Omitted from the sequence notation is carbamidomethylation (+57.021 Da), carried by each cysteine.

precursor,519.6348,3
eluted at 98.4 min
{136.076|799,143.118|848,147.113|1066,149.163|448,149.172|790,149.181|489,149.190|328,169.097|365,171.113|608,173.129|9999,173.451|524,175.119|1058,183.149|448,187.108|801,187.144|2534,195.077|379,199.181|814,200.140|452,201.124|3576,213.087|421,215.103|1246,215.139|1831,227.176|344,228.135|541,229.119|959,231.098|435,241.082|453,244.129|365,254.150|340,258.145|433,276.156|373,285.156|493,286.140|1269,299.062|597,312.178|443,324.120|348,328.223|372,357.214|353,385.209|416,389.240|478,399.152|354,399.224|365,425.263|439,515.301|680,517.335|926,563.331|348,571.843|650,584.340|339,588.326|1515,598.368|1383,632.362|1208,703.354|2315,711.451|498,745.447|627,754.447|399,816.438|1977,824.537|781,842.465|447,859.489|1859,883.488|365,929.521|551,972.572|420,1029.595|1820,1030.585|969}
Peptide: SIVDLGLNIDKLEK
Probability correct: 99%
Modifications: none; Calculated monoisotopic mass: 1555.8821 Da; Explained intensity: 56%; Backbone bonds with an ion: 11 of 13; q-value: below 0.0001; Neutral mass: 1555.883 Da; Order taken from the database: S1-I2, V3-D4
Peak identities: y1 +K (147.113), y2 +E (276.156), y3 +L (389.240), y4 +K (517.335), y5 +D (632.362), y6 +I (745.447), y7 +N (859.489), y8 +L (972.572), y9 +G (1029.595), y9++ (515.301), y10++ +L (571.843), b2 +SI (201.124), y2-H2O (258.145), y7-NH3 (842.465), y10-NH3++ (563.331), a2 (173.129), int. LG-CO (143.118), int. LG (171.113), int. VD-CO (187.108), int. LN-CO (200.140), int. VD (215.103), int. LN (228.135), int. DL (229.119), int. DK (244.129), int. GLN (285.156), int. DLG (286.140), int. IDK (357.214), int. VDLG (385.209), int. DLGL (399.224)
Probably mixed in: EETGLTLIDYIHR, 3+, precursor 520.61. Ions: y1 (175.119), y2 (312.178), y3 (425.263), y4 (588.326), y5 (703.354), y6 (816.438), y7 (929.521)

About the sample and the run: This one is from Fusobacterium nucleatum subsp. nucleatum ATCC 23726. Sample details: strain: ATCC 23726; material: cells; genome: NZ_CP028109.1. The proteins were cleaved with trypsin. Acquisition details: instrument Orbitrap Fusion, fragmentation HCD.